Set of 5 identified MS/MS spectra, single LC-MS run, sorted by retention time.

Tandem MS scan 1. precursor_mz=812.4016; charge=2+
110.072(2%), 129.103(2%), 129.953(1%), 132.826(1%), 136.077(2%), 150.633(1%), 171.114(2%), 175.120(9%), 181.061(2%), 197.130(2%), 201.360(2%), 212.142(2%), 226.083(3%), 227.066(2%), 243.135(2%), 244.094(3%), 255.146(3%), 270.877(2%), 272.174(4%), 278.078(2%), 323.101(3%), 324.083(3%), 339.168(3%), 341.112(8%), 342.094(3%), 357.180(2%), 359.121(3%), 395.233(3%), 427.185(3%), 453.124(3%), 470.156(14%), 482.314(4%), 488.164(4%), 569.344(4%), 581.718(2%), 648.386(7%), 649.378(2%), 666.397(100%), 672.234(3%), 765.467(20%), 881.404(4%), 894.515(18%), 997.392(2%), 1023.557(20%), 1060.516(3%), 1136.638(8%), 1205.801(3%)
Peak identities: y1+ +R at 175.120 | y2+ +P at 272.174 | y4+ +PL at 482.314 | y5+ +S at 569.344 | y6+ +P at 666.397 | y7+ +V at 765.467 | y8+ +E at 894.515 | y9+ +E at 1023.557 | y10+ +L at 1136.638 | b3+ +EDN at 359.121 | b4+ +E at 488.164 | y2-NH3+ at 255.146 | y6-H2O+ at 648.386 | y6-NH3+ at 649.378 | b2-H2O+ at 227.066 | b3-H2O+ at 341.112 | b3-NH3+ at 342.094 | b4-H2O+ at 470.156 | internal VP at 197.130 | internal NE-H2O at 226.083 | internal EL at 243.135 | internal NE at 244.094 | internal NEL-H2O at 339.168 | internal NEL at 357.180 | internal PSPL at 395.233
Proposed peptides:
* EDNELEEVPSPLPR 0.98
Intensity explained: 84%
Protein match: Keratocan (KERA, O60938)
Location: 129-142
Neutral mass: 1622.789 Da
Residues whose order the peaks leave open: E1-N3, P11-L12

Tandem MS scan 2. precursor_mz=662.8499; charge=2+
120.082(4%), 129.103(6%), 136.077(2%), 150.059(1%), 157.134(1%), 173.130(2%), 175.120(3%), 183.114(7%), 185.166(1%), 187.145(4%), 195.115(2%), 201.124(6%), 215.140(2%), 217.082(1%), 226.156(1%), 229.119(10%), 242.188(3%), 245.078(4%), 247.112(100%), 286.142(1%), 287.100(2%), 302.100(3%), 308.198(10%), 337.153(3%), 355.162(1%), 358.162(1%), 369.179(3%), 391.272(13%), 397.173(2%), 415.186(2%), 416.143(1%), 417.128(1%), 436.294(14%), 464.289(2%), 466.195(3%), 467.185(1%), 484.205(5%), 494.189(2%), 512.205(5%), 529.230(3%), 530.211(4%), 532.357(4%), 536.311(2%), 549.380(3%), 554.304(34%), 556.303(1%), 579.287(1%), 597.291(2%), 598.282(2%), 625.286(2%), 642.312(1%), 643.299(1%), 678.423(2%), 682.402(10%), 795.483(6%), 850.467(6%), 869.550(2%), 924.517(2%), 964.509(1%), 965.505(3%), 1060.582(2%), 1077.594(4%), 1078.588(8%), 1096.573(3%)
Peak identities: y1+ +M at 150.059 | y2+ +P at 247.112 | y5+ +PPI at 554.304 | y6+ +K at 682.402 | y7+ +I at 795.483 | y8+ +E at 924.517 | y10+ +GN(deam) at 1096.573 | b2+ +LD at 229.119 | b3+ +G at 286.142 | b5+ +N(deam)E at 530.211 | b6+ +I at 643.299 | b9+ +KPP at 965.505 | b10+ +I at 1078.588 | y11-H2O++ at 597.291 | b5-H2O+ at 512.205 | b6-H2O+ at 625.286 | b10-H2O+ at 1060.582 | a2+ at 201.124 | internal PP at 195.115 | internal N(deam)E-CO at 217.082 | internal KP at 226.156 | internal IK at 242.188 | internal N(deam)E at 245.078 | internal GN(deam)E at 302.100 | internal PPI at 308.198 | internal N(deam)EI at 358.162 | internal GN(deam)EI at 415.186 | internal DGN(deam)E at 417.128 | internal IKPP at 436.294
Proposed peptides:
* LDGN(deam)EIKPPIPM 0.99
Intensity explained: 70%
Protein match: Keratocan (KERA, O60938)
Location: 327-338
Neutral mass: 1323.685 Da
Residues whose order the peaks leave open: L1-D2

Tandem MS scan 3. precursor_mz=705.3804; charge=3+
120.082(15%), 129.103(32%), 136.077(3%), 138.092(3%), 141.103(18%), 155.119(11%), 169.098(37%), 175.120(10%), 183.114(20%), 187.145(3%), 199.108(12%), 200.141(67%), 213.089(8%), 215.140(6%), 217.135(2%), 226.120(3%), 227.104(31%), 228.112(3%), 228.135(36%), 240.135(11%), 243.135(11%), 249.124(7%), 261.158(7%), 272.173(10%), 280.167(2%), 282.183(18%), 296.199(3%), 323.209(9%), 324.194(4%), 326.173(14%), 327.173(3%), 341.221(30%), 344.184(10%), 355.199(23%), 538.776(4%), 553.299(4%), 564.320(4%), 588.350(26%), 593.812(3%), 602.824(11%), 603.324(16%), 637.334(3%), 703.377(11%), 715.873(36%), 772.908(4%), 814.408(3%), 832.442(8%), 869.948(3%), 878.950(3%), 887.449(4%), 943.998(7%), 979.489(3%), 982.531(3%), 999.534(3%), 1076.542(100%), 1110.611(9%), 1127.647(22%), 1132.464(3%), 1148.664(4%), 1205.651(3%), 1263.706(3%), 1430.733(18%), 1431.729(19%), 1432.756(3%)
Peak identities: y1+ +R at 175.120 | y5+ at 588.350 | y6+ +N(deam) at 703.377 | y8+ +FE at 979.489 | y9+ +P at 1076.542 | y9++ at 538.776 | y10++ +K at 602.824 | y12+ +PE at 1430.733 | y12++ at 715.873 | y16++ at 943.998 | b2+ +NL at 228.135 | b3+ +I at 341.221 | y7-H2O+ at 814.408 | y10-H2O++ at 593.812 | y15-NH3++ at 878.950 | b3-H2O+ at 323.209 | b3-NH3+ at 324.194 | b5-H2O+ at 553.299 | a2+ at 200.141 | internal TI-CO at 187.145 | internal PE-CO at 199.108 | internal TI at 215.140 | internal PE at 227.104 | internal IE at 243.135 | internal IET-H2O at 326.173 | internal IET at 344.184 | internal PEK at 355.199 | imm(F) at 120.082 | y10++ isotope at 603.324 | y12+ isotope at 1431.729
Proposed peptides:
* NLIETIPEKPFEN(deam)ATQLR 0.98
Intensity explained: 66%
Protein match: Keratocan (KERA, O60938)
Location: 81-98
Neutral mass: 2113.119 Da
Residues whose order the peaks leave open: N1-L2, E4-I6, P7-E8, F11-E12, A14-L17

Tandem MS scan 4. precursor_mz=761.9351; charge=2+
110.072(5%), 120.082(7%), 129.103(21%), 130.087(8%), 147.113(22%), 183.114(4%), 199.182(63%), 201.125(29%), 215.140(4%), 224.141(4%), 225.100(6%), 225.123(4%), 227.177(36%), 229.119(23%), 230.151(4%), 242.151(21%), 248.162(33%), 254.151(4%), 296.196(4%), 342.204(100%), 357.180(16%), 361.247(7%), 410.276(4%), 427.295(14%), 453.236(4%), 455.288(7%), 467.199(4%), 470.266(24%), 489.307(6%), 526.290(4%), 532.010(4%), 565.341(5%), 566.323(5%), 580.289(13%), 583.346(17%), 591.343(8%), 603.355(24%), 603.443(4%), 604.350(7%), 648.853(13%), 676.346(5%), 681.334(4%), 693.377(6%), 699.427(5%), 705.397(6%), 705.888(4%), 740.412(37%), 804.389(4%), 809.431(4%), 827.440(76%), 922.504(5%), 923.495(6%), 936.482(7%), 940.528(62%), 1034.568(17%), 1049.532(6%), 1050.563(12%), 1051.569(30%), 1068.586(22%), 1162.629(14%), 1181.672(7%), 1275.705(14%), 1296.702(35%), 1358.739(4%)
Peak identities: y1+ +K at 147.113 | y2+ +T at 248.162 | y3+ +L at 361.247 | y4+ +Q at 489.307 | y5+ +N at 603.355 | y6+ +H at 740.412 | y7+ +S at 827.440 | y8+ +L at 940.528 | y9+ +Q at 1068.586 | y10+ +L at 1181.672 | y10++ at 591.343 | y11+ +D at 1296.702 | y11++ at 648.853 | y12++ +L at 705.397 | b2+ +IL at 227.177 | b3+ +D at 342.204 | b4+ +L at 455.288 | b5+ +Q at 583.346 | b9+ at 1034.568 | b10+ +Q at 1162.629 | b11+ +L at 1275.705 | y1-H2O+ at 129.103 | y1-NH3+ at 130.087 | y2-H2O+ at 230.151 | y7-H2O+ at 809.431 | y8-H2O+ at 922.504 | y8-NH3+ at 923.495 | y9-H2O+ at 1050.563 | y9-NH3+ at 1051.569 | y9-NH3++ at 526.290 | b5-H2O+ at 565.341 | b5-NH3+ at 566.323 | b12-H2O+ at 1358.739 | a2+ at 199.182 | a4+ at 427.295 | internal LS-H2O at 183.114 | internal LS at 201.125 | internal LT at 215.140 | internal SH at 225.100 | internal LD at 229.119 | internal LQ at 242.151 | internal DLQ at 357.180 | internal SHNQ at 467.199 | internal LDLQ at 470.266 | imm(H) at 110.072
Proposed peptides:
* ILDLQLSHNQLTK 0.99
Intensity explained: 90%
Protein match: Keratocan (KERA, O60938)
Location: 264-276
Neutral mass: 1521.856 Da
Residues whose order the peaks leave open: none

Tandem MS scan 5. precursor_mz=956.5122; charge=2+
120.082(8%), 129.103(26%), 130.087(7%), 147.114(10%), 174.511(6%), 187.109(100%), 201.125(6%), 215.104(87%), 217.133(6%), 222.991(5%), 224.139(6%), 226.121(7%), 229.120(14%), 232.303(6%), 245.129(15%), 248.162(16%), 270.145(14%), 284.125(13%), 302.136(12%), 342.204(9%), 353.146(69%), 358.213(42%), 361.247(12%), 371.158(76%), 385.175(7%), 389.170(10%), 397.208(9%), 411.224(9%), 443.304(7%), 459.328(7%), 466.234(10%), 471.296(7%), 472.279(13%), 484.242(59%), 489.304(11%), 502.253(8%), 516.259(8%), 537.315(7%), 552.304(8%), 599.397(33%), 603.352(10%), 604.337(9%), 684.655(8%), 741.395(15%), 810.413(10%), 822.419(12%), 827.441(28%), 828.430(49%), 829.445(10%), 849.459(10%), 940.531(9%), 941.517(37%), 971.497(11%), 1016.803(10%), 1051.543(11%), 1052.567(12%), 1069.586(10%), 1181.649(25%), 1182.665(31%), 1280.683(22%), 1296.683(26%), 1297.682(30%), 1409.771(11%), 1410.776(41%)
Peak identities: y1+ +K at 147.114 | y2+ +T at 248.162 | y3+ +L at 361.247 | y4+ +Q at 489.304 | y5+ +N(deam) at 604.337 | y6+ +H at 741.395 | y7+ +S at 828.430 | y8+ +L at 941.517 | y9+ +Q at 1069.586 | y10+ +L at 1182.665 | y11+ +D at 1297.682 | y12+ +L at 1410.776 | y15++ +SSI at 849.459 | b2+ +DV at 215.104 | b3+ +S at 302.136 | b4+ +S at 389.170 | b5+ +I at 502.253 | b9+ at 971.497 | y1-H2O+ at 129.103 | y1-NH3+ at 130.087 | y4-H2O+ at 471.296 | y4-NH3+ at 472.279 | y7-H2O+ at 810.413 | y9-H2O+ at 1051.543 | b3-H2O+ at 284.125 | b4-H2O+ at 371.158 | b5-H2O+ at 484.242 | a2+ at 187.109 | internal SI at 201.125 | internal LD at 229.120 | internal ILD at 342.204
Proposed peptides:
* DVSSILDLQLSHN(deam)QLTK 0.98
Intensity explained: 62%
Protein match: Keratocan (KERA, O60938)
Location: 260-276
Neutral mass: 1911.010 Da
Residues whose order the peaks leave open: D1-V2

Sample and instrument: Origin (species): Homo sapiens. Fragment ions were generated by HCD.